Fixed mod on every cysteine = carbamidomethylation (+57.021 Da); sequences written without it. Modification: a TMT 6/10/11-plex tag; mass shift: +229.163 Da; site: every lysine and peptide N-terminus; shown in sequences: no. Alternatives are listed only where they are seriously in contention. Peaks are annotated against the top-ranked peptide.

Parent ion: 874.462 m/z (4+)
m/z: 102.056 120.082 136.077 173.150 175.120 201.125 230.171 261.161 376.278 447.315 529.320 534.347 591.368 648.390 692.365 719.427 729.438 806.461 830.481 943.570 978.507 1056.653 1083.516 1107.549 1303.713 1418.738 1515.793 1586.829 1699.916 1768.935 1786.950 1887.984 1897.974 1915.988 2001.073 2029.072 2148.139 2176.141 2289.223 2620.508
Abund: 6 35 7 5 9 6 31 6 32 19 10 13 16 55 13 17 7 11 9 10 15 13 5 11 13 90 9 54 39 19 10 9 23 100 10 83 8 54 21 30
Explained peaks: 376.278 [y_1+ +K], 447.315 [y_2+ +A], 534.347 [y_3+ +S], 591.368 [y_4+ +G], 648.390 [y_5+ +G], 719.427 [y_6+ +A], 806.461 [y_7+ +S], 978.507 [y_9+ +GD], 1107.549 [y_10+ +E], 529.320 [b_3+ +LAD], 1303.713 [b_7+], 1418.738 [b_8+ +D], 1515.793 [b_9+ +P], 1586.829 [b_10+ +A], 1699.916 [b_11+ +L], 1786.950 [b_12+ +S], 1915.988 [b_13+ +E], 2029.072 [b_14+ +L], 2176.141 [b_15+ +F], 2289.223 [b_16+ +L], 1768.935 [b_12-H2O+], 1897.974 [b_13-H2O+], 1887.984 [a_13+], 2001.073 [a_14+], 2148.139 [a_15+], 201.125 [int(LS)], 261.161 [int(LF)], 102.056 [E immonium], 120.082 [F immonium], 230.171 [whole tag]
Call: LADCQEKDPALSELFLVEGDSAGGSAK
Match confidence: near certain, 99%
Modifications: only the fixed ones
Elemental formula: C143[13C]12H251N34[15N]3O51S
Theoretical neutral mass: 3493.8219 Da
Bonds covered: 20 of 26
Residues whose order the peaks leave open: L1-D3, C4-K7, G19-D20

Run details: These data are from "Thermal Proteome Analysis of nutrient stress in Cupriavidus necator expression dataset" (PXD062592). The material is from Cupriavidus necator H16. Sample conditions: strain: H16; material: cells. Digestion of the proteins employed trypsin. Data acquired on Q Exactive. Fragment peaks have been charge-reduced to 1+ wherever their charge could be determined.